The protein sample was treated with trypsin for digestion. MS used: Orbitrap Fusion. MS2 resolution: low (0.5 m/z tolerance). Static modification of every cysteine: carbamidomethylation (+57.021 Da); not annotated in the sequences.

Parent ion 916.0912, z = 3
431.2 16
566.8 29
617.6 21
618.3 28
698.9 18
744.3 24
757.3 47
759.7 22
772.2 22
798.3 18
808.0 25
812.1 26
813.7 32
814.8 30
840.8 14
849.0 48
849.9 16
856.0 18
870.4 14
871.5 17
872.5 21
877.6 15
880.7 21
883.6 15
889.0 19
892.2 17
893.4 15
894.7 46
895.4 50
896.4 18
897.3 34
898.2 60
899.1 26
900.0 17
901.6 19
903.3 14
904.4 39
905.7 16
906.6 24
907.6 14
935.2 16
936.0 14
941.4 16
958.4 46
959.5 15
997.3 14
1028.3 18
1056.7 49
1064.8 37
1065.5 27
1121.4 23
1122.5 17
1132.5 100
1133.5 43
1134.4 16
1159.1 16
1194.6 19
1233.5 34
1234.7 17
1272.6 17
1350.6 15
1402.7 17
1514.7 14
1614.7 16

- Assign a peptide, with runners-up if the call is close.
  {"NIM(ox)ENPGWYTQYTPYQAEIAQGR": "99%"}

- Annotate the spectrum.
  431.2 → y4
566.8 → y10++
617.6 → y11++
618.3 → b5
698.9 → y12++
744.3 → y7 or a7
757.3 → b12++
772.2 → b7
808.0 → b13++
813.7 → y14++
872.5 → y8
894.7 → y15++
941.4 → b8-NH3
958.4 → b8
959.5 → b8 isotope
1064.8 → y18++
1121.4 → b9
1122.5 → b9 isotope
1132.5 → y10
1133.5 → y10 isotope
1233.5 → y11
1234.7 → y11 isotope
1350.6 → b11
1614.7 → b13

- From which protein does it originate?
  Glycine cleavage system P protein (KP509_33G048300, A0A8T2QQG9), residues 161 to 183.

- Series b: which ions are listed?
  b5, b7, b8, b9, b11, b12 and b13.

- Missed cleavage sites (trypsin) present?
  The peptide contains none.

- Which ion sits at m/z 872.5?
  The signal at m/z 872.5 corresponds to y8, namely the last 8 residues (QAEIAQGR), charge 1+.